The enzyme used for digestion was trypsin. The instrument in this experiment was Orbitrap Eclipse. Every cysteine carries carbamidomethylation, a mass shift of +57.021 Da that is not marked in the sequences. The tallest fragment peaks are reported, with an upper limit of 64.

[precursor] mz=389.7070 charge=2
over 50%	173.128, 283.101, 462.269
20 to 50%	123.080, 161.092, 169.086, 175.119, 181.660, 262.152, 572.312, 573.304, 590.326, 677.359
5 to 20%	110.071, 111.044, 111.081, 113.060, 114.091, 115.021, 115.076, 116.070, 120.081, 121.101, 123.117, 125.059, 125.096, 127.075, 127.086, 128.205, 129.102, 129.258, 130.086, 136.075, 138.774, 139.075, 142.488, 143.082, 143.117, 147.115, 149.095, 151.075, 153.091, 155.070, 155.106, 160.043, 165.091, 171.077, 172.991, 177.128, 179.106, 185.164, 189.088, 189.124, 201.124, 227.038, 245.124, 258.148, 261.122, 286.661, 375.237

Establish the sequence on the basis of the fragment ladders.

The uncharged mass of the precursor at m/z 389.7070 (2+) is 777.399 Da.

y ladder from the C-terminus, baseline water + proton = 19.018:
y1 175.119: +156.101 = R
y2 262.152: +87.033 = S
y3 375.237: +113.085 = L/I
y4 462.269: +87.032 = S
y5 590.326: +128.057 = Q
y6 677.359: +87.033 = S
Intact peptide (MH+) less the final y ion: 101.05 = T

TSQSLSR, calculated mass 777.398 Da, is the peptide that was matched. The mass differences alone cannot distinguish L from I.

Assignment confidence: 99%
Explained peaks:
161.092,a2+
171.077,b2-H2O+
175.119,y1+
189.088,b2+
245.124,y2-NH3+
262.152,y2+
286.661,y5-H2O++
375.237,y3+
462.269,y4+
572.312,y5-H2O+
573.304,y5-NH3+
590.326,y5+
677.359,y6+